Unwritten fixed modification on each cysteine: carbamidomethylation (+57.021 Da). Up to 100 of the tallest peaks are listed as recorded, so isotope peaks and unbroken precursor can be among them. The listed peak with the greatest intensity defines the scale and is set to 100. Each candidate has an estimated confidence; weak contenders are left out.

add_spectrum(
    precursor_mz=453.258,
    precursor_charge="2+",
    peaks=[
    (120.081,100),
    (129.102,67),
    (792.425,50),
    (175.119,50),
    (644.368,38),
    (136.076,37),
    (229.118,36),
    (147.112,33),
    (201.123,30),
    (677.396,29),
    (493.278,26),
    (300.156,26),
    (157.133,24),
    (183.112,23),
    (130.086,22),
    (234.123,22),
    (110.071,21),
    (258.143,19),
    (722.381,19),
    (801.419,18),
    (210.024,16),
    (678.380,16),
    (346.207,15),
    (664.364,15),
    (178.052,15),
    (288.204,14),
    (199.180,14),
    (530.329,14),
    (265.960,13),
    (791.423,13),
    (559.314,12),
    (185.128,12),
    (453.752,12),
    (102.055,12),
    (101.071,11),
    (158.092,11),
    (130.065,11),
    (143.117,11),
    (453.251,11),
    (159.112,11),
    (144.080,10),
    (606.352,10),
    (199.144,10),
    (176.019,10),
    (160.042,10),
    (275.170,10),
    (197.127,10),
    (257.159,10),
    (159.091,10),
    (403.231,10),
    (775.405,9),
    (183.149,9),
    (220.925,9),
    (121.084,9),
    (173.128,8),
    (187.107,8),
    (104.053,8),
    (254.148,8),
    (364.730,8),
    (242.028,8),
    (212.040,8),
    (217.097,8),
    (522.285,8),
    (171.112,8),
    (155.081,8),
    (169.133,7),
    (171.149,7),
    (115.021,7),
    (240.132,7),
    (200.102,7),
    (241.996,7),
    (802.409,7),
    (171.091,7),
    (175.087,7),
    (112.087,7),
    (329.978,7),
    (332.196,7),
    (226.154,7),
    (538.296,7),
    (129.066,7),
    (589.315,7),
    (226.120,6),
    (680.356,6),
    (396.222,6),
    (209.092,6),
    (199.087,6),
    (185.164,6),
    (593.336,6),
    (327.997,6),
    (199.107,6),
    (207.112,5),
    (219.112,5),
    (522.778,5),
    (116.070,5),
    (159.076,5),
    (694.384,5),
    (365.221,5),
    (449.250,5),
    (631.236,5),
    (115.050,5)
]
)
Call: LDALFAQK [secure]
Mods: none
Chemical formula: C42H68N10O12
Calculated mass: 904.5018 Da
Cleavages seen: 7 of 7
Residues whose order the peaks leave open: none
Peak assignments: y1 +K (147.112); y2 +Q (275.170); y3 +A (346.207); y4 +F (493.278); y5 +L (606.352); y6 +A (677.396); y7 +D (792.425); b2 +LD (229.118); b3 +A (300.156); y1-18 (129.102); y1-17 (130.086); y2-18 (257.159); y2-17 (258.143); y7-17 (775.405); a2 (201.123); internal-ALF (332.196); internal-ALFA (403.231); imm(Q) (101.071); imm(F) (120.081); imm(F) M+1 (121.084)

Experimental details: Digestion was done with trypsin. Charge deconvolution was applied to those fragments whose charge was readable.